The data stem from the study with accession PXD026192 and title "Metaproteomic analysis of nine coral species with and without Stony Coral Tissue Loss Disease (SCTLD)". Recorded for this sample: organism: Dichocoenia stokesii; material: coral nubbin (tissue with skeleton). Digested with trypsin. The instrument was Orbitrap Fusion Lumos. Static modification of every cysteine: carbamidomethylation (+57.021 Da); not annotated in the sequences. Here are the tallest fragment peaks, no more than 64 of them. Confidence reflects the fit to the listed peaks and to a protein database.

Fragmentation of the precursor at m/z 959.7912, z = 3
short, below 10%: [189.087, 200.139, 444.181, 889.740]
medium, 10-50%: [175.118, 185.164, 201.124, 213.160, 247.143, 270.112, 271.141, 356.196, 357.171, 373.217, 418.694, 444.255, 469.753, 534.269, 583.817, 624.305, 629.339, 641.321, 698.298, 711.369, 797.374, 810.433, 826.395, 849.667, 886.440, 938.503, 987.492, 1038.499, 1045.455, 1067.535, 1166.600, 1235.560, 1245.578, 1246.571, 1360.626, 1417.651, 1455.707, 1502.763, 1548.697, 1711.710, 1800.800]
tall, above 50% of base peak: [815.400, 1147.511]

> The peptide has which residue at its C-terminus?
Arginine, i.e. R.

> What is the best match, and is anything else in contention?
#1 AGIKPEDVQEVYMGNVCTAGEGQAPTR, 99%

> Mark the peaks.
y1 at 175.118, y3 at 373.217, y4 at 444.255, y6 at 629.339, y8 at 815.400, y9 at 886.440, y10 at 987.492, y11 at 1147.511, y12 at 1246.571, y13 at 1360.626, y14 at 1417.651, y15 at 1548.697, b7 at 711.369, b8 at 810.433, b9 at 938.503, b9++ at 469.753, b10 at 1067.535, b10++ at 534.269, b11 at 1166.600, b11++ at 583.817, y3-NH3 at 356.196, y23-H2O++ at 1245.578, int GNV at 271.141, int PEDVQE at 698.298

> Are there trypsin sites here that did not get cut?
No missed cleavages.